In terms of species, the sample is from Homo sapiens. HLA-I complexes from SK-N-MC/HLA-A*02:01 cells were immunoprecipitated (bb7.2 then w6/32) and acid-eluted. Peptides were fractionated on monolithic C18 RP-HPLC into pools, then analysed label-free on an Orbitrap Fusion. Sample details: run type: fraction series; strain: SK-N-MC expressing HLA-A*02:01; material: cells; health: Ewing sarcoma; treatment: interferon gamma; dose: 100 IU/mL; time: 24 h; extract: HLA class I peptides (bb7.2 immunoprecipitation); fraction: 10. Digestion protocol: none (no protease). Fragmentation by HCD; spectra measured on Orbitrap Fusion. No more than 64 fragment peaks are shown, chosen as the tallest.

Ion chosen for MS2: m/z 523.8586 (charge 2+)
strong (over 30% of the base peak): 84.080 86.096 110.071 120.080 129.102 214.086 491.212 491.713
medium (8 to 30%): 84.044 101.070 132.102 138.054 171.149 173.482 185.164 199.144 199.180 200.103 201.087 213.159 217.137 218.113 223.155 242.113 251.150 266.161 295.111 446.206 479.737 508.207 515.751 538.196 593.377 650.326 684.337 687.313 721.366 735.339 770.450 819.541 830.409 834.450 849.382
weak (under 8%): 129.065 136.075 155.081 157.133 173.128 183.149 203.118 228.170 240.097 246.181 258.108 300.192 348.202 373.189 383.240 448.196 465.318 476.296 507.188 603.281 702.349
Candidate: KVLLPLHKV
Assignment confidence: 90%
Monoisotopic mass: 1045.7012 Da; Share of listed intensity explained: 21%; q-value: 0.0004; Source protein: Serine/threonine-protein phosphatase 2A 56 kDa regulatory subunit gamma isoform (PPP2R5C, Q13362); Species: Homo sapiens
What each peak is:
mz,ion
86.096,immonium L/I
84.080,immonium K-NH3
110.071,immonium H
593.377,y5
819.541,y7
228.170,b2
383.240,y3
246.181,y2
465.318,b8++